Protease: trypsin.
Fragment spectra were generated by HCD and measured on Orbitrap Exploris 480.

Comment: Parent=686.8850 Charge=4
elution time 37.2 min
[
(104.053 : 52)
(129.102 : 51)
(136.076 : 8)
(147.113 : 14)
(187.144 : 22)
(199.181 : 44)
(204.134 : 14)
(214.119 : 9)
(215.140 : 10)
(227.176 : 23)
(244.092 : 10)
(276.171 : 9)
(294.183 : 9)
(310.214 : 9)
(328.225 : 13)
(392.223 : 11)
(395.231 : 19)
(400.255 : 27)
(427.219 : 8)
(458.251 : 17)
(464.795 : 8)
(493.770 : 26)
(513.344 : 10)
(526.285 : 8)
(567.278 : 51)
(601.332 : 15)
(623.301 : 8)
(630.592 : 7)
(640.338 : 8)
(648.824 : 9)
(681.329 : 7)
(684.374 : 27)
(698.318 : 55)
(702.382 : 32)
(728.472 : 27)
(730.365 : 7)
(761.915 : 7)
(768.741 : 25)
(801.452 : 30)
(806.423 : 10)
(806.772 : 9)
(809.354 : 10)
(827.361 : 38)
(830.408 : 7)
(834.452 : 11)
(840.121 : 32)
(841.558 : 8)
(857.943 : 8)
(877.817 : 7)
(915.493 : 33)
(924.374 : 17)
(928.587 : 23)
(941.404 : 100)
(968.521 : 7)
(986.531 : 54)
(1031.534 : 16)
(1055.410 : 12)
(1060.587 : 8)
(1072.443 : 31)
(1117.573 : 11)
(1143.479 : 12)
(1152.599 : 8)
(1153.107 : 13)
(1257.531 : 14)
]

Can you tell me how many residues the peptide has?
Residues: 25.

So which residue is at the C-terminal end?
Lysine [K].

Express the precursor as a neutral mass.
The expression (m/z − 1.00728) × 4 evaluates to 2743.511 Da.

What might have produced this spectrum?
ILTLGGKPLHTFEDYMSISKLPVGK [0.99]

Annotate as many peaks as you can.
104.05 [immonium M]; 129.10 [y1-H2O+]; 136.08 [immonium Y]; 147.11 [y1+]; 199.18 [a2+]; 204.13 [y2+]; 227.18 [b2+]; 310.21 [b3-H2O+]; 328.23 [b3+]; 400.26 [y4+]; 464.80 [y9++]; 513.34 [y5+]; 728.47 [y7+]; 761.92 [b14++]; 768.74 [y21+++]; 806.42 [y22+++]; 834.45 [b15-H2O++]; 840.12 [y23+++]; 841.56 [y8+]; 857.94 [y15++]; 877.82 [y24+++]; 928.59 [y9+]; 1031.53 [y18++]; 1152.60 [y21++]; 1153.11 [y21++ isotope]
Looks chimeric with: KFPDLTVNAMNEMGDTFK (3+), giving 276.17 [b2+]; 294.18 [y2+]; 395.23 [y3+]; 567.28 [y5+]; 601.33 [b5+]; 698.32 [y6+]; 702.38 [b6+]; 801.45 [b7+]; 827.36 [y7+]; 915.49 [b8+]; 941.40 [y8+]; 986.53 [b9+]; 1072.44 [y9+]; 1117.57 [b10+]; 1143.48 [y10+]; 1257.53 [y11+]